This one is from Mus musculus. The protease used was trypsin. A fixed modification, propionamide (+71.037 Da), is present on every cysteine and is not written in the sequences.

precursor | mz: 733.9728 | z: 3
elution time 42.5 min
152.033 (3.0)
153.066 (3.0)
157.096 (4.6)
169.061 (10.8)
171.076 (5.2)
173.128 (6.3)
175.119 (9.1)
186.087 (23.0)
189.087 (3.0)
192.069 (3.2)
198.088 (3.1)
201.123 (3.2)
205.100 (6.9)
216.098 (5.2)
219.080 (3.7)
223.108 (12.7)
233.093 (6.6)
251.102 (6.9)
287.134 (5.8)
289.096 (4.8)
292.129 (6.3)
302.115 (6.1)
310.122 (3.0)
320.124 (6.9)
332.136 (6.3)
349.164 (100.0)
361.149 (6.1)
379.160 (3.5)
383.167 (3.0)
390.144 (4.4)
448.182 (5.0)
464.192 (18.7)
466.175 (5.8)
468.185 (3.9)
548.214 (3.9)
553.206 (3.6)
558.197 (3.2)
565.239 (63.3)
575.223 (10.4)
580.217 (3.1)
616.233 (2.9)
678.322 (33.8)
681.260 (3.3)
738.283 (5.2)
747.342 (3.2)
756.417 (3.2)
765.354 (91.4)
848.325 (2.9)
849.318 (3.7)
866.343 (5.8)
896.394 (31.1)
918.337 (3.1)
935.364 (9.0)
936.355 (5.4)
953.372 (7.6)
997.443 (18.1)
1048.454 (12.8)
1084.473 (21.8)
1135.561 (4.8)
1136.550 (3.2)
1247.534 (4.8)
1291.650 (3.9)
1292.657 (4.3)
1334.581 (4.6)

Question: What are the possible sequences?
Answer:
1. GQTNCYQSYSTMSITDCR, probability 0.99

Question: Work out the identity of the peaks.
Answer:
169.061	b2-NH3
171.076	internal-ST-H2O
173.128	internal-SI-CO
175.119	y1
186.087	b2
189.087	internal-ST
198.088	internal-TN-H2O
201.123	internal-SI
205.100	internal-TM-CO
216.098	internal-TN
219.080	internal-MS
223.108	internal-SY-CO
233.093	internal-TM
251.102	internal-SY
287.134	b3
289.096	internal-NC
292.129	internal-YQ
302.115	internal-STM-H2O
320.124	internal-STM
332.136	y2-NH3
349.164	y2
361.149	internal-YQS-H2O
379.160	internal-YQS
383.167	b4-H2O
390.144	internal-TNC
464.192	y3
466.175	internal-CYQ
548.214	y4-NH3
553.206	internal-TNCY
558.197	b5-NH3
565.239	y4
575.223	b5
580.217	internal-NCYQ
678.322	y5
738.283	b6
747.342	y6-H2O
765.354	y6
849.318	b7-NH3
866.343	b7
896.394	y7
935.364	b8-H2O
936.355	b8-NH3
953.372	b8
997.443	y8
1084.473	y9
1247.534	y10

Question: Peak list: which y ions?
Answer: y1, y2, y3, y4, y5, y6, y7, y8, y9 and y10.

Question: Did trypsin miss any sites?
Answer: Missed cleavages: none.

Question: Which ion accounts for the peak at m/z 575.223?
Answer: At m/z 575.223 the ion is b5, which denotes the first 5 residues (GQTNC), charge 1+.